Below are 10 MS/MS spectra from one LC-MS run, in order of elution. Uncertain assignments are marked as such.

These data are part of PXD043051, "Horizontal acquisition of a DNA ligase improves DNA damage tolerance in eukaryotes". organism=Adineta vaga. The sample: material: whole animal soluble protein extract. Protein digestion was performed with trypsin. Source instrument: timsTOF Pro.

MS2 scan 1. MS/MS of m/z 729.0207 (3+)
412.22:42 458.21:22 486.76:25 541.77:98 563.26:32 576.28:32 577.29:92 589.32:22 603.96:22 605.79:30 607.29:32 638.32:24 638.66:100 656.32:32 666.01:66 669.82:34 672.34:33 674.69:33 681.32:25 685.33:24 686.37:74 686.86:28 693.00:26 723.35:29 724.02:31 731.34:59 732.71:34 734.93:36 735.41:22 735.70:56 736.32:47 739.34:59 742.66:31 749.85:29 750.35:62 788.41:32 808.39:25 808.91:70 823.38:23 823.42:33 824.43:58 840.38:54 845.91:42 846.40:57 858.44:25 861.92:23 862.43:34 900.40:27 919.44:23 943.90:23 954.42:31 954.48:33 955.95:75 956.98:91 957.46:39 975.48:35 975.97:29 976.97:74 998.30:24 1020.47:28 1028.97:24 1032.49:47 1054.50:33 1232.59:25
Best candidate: M(cam)REIVHMQAGQC(cam)GNQIGAK
Est. probability: 0.30
Competing matches: MRE(cam)IVHMQAGQC(cam)GNQIGAK (0.25); (cam)-MREIVHMQAGQC(cam)GNQIGAK (0.15)
These differ only in where the modification sits.
Precursor neutral mass: 2184.040 Da
Fragment assignments for the leading candidate:
412.22 → b6²⁺
541.77 → b8²⁺
577.29 → b9²⁺
605.79 → b10²⁺
669.82 → b11²⁺
686.37 → b5
723.35 → precursor-NH3³⁺
749.85 → b12²⁺
750.35 → y14²⁺
823.42 → b6
954.48 → b7
955.95 → b16²⁺
975.48 → y9
1032.49 → y10

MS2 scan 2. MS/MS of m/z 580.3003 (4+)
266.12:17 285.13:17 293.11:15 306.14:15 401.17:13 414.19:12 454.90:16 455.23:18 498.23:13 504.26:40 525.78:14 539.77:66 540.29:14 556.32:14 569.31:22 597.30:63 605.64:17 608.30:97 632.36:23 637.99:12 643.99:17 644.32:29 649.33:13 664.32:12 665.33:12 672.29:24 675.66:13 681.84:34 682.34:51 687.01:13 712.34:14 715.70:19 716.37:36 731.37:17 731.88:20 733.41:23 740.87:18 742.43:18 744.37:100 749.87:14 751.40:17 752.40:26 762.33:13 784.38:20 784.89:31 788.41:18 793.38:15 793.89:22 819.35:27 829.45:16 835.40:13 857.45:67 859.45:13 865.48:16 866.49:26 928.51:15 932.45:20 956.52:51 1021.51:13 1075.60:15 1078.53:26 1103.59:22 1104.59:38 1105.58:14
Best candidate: unknown
Precursor neutral mass: 2317.172 Da

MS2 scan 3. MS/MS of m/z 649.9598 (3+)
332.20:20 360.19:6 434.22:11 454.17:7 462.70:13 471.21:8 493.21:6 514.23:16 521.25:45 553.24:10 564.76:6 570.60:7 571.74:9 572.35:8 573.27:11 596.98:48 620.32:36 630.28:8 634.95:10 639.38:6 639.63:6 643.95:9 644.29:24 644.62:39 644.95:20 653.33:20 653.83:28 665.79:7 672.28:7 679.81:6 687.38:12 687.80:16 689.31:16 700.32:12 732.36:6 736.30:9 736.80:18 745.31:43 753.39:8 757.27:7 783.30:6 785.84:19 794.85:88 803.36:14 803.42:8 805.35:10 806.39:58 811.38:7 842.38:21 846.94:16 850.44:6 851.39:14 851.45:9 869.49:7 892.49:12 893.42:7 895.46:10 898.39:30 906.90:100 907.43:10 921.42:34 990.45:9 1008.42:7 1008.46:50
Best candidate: YT(-h2o)IVDDNHSDWVSC(cam)VR
Est. probability: 0.80
Competing matches: n/a
Precursor neutral mass: 1946.858 Da
Fragment assignments:
332.20 → a3
360.19 → b3
434.22 → y3
454.17 → internal DNHS
514.23 → b9²⁺
521.25 → y4
571.74 → b10²⁺
573.27 → y9²⁺
620.32 → y5
630.28 → y10²⁺
643.95 → precursor-H2O³⁺
644.29 → precursor-NH3³⁺
644.62 → precursor-NH3³⁺ iso1
687.80 → y11²⁺
689.31 → b6
736.30 → y12-H2O²⁺
736.80 → y12-NH3²⁺
745.31 → y12²⁺
785.84 → y13-H2O²⁺
794.85 → y13²⁺
803.36 → b7
806.39 → y6
842.38 → y14-H2O²⁺
851.39 → y14²⁺
921.42 → y7
990.45 → y8-H2O
1008.46 → y8

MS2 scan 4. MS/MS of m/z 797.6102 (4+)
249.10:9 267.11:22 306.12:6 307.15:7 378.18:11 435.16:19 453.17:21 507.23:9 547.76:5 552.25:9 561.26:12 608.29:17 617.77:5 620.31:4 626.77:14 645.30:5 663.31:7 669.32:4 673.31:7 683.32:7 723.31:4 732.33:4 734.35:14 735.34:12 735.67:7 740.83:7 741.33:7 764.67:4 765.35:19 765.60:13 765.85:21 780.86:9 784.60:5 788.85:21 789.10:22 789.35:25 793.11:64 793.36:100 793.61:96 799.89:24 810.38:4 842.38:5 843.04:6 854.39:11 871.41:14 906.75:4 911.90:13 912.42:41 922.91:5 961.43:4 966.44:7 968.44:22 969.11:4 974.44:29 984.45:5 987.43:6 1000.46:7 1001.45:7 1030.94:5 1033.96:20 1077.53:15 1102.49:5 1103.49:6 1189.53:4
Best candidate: unknown
Precursor neutral mass: 3186.412 Da

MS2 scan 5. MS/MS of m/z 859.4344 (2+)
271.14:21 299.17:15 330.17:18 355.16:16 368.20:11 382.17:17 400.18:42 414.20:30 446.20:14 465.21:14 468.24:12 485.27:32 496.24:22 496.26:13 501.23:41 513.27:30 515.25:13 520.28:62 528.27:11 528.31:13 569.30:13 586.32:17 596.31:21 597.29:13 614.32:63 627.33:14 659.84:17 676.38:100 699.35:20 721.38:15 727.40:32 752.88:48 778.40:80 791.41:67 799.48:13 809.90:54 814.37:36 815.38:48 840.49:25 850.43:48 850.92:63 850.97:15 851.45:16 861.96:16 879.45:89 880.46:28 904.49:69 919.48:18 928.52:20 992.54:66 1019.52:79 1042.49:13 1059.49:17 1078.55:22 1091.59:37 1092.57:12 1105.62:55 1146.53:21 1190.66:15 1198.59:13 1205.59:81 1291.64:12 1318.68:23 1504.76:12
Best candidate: VNGELWDLDRPFEK
Est. probability: 0.75
Competing matches: n/a
Precursor neutral mass: 1716.854 Da
Fragment assignments:
271.14 → b3
382.17 → b4-H2O
400.18 → b4
414.20 → internal NGEL
485.27 → a5
496.24 → b5-NH3
513.27 → b5
520.28 → y4
659.84 → y10²⁺
676.38 → y5
699.35 → b6
752.88 → y12²⁺
791.41 → y6
809.90 → y13²⁺
814.37 → b7
850.43 → precursor-H2O²⁺
850.92 → precursor-NH3²⁺
904.49 → y7
1019.52 → y8
1042.49 → b9
1198.59 → b10
1205.59 → y9
1318.68 → y10
1504.76 → y12

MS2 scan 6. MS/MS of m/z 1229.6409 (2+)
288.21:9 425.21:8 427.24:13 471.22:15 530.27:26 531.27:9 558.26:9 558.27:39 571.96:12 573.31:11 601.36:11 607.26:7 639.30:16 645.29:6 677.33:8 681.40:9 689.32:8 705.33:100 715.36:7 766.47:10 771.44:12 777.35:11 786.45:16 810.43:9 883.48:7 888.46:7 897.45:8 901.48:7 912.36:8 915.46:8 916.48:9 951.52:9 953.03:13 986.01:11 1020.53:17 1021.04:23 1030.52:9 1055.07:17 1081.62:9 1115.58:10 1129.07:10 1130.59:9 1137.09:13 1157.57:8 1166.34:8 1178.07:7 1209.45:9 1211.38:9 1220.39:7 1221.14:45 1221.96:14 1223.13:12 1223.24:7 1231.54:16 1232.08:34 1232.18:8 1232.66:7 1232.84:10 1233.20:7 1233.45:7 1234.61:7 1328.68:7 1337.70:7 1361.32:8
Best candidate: SVYAHFPINTVVTENGQAVE(me)IR
Est. probability: 0.35
Competing matches: n/a
Precursor neutral mass: 2457.267 Da
Fragment assignments:
288.21 → y2
530.27 → a5
558.27 → b5
601.36 → y5
705.33 → b6
786.45 → y7
883.48 → y8-NH3
897.45 → b8-H2O
915.46 → b8
1055.07 → y19²⁺
1130.59 → y10
1221.14 → precursor-NH3²⁺
1328.68 → b12

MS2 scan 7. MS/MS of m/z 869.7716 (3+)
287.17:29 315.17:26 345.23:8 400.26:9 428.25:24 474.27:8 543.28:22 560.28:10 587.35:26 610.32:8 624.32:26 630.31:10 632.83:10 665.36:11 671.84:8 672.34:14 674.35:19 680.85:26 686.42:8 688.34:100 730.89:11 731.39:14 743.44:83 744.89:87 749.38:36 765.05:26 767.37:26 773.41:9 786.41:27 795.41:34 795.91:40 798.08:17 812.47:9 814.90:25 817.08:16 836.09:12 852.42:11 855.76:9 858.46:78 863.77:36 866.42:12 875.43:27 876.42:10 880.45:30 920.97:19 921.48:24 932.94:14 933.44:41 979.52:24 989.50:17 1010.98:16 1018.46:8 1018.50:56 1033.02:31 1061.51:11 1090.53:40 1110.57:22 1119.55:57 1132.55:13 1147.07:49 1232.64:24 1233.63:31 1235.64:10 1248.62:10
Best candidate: TGGVLDSHLVMHQLTC(cam)N(deam)GVLEGIR
Est. probability: 0.99
Competing matches: n/a
Mass error: -0.6 ppm
Share of listed intensity explained: 83%
Bond coverage: 21 of 23
Precursor neutral mass: 2606.293 Da
Fragment assignments:
287.17 → a4
315.17 → b4
345.23 → y3
400.26 → a5
428.25 → b5
474.27 → y4
543.28 → b6
560.28 → y10²⁺
587.35 → y5
624.32 → b12²⁺
630.31 → b7
671.84 → y12-H2O²⁺
672.34 → y12-NH3²⁺
680.85 → y12²⁺
686.42 → y6
688.34 → b13²⁺
743.44 → y7
744.89 → b14²⁺
749.38 → y13²⁺
767.37 → b8
786.41 → b15-H2O²⁺
795.41 → b15²⁺
795.91 → b15²⁺ iso1
798.08 → y21³⁺
814.90 → y14²⁺
817.08 → y22³⁺
836.09 → y23³⁺
858.46 → y8
863.77 → precursor-H2O³⁺
866.42 → b16-H2O²⁺
875.43 → b16²⁺
880.45 → b9
920.97 → y16²⁺
921.48 → y16²⁺ iso1
932.94 → b17²⁺
979.52 → b10
989.50 → y17²⁺
1010.98 → b19²⁺
1018.50 → y9
1033.02 → y18²⁺
1090.53 → y19²⁺
1110.57 → b11
1119.55 → y10
1147.07 → y20²⁺
1232.64 → y11

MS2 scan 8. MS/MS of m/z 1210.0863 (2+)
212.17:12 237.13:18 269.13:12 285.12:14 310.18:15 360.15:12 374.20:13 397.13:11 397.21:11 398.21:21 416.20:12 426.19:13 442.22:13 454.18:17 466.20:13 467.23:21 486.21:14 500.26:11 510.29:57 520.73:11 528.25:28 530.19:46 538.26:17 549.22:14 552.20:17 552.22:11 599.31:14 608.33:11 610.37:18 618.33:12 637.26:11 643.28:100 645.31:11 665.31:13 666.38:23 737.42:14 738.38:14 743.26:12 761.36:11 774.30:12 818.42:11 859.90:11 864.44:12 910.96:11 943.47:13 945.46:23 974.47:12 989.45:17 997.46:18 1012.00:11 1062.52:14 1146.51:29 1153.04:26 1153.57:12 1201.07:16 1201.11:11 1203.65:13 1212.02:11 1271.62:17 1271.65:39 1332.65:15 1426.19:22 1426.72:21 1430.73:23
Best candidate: LPNGM(ox)DPFTSAPLYC(cam)AGVTVYK selected as M+2
Est. probability: 0.25
Competing matches: LP(ox)NGMDPFTSAPLYC(cam)AGVTVYK selected as M+2 (0.15); LPN(deam)GM(ox)DPFTSAPLYC(cam)AGVTVYK selected as M+1 (0.10)
Precursor neutral mass: 2418.158 Da (M+2 peak)
Fragment assignments for the leading candidate:
310.18 → y2
510.29 → y4
666.38 → y6
737.42 → y7
989.45 → b9

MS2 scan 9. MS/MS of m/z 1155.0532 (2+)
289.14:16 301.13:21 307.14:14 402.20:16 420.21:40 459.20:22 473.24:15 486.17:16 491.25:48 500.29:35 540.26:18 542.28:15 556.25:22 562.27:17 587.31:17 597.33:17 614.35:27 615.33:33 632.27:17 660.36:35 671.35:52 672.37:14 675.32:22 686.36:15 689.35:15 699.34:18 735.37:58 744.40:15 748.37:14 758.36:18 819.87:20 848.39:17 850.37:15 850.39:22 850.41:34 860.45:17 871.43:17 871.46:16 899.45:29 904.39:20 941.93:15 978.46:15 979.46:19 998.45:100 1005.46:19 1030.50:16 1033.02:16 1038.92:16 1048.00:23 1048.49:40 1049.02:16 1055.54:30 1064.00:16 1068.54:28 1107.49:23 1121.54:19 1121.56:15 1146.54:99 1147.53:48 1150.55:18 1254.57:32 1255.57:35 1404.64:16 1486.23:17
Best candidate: TIVWNGPMGVFEQDPFASGTK(fo)
Est. probability: 0.70
Competing matches: TIVWNGPMGVFEQDPFAS(fo)GTK (0.10); TIVWNGPMGVFEQDPFASGT(fo)K (0.10)
These differ only in where the modification sits.
Precursor neutral mass: 2308.092 Da
Fragment assignments for the leading candidate:
402.20 → y4-H2O
420.21 → y4
473.24 → y5-H2O
491.25 → y5
500.29 → b4
671.35 → b6
735.37 → y7
819.87 → y15²⁺
848.39 → y16²⁺
850.39 → y8
899.45 → b8
978.46 → y9
998.45 → y18²⁺
1048.00 → y19²⁺
1055.54 → b10
1107.49 → y10
1146.54 → precursor-NH3²⁺
1254.57 → y11
1255.57 → y11 iso1

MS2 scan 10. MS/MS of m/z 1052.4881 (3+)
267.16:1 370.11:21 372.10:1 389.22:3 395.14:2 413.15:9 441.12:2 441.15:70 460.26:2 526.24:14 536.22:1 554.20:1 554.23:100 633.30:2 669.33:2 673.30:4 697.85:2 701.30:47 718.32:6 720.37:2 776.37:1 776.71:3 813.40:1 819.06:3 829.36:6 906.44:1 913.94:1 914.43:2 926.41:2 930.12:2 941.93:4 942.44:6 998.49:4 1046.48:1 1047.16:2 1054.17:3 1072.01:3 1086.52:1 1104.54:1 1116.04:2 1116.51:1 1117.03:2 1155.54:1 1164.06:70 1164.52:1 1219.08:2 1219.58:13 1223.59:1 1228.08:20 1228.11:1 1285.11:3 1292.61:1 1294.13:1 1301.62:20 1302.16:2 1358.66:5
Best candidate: C(pyrocam)PEALFQPSFLGMETAGIHETTYNSIMK
Est. probability: 0.40
Competing matches: n/a
Precursor neutral mass: 3154.442 Da
Fragment assignments:
370.11 → b3
389.22 → internal LFQ
413.15 → a4
441.15 → b4
460.26 → y4-H2O
526.24 → a5
536.22 → b5-H2O
554.23 → b5
633.30 → internal PSFLGM
673.30 → a6
701.30 → b6
829.36 → b7
926.41 → b8
941.93 → y17²⁺
942.44 → y17²⁺ iso1
998.49 → y18²⁺
1046.48 → precursor-H2O³⁺
1072.01 → y19²⁺
1086.52 → y9
1155.54 → y21-NH3²⁺
1164.06 → y21²⁺
1219.08 → y22-H2O²⁺
1219.58 → y22-NH3²⁺
1223.59 → y10
1228.08 → y22²⁺
1292.61 → y23-H2O²⁺
1301.62 → y23²⁺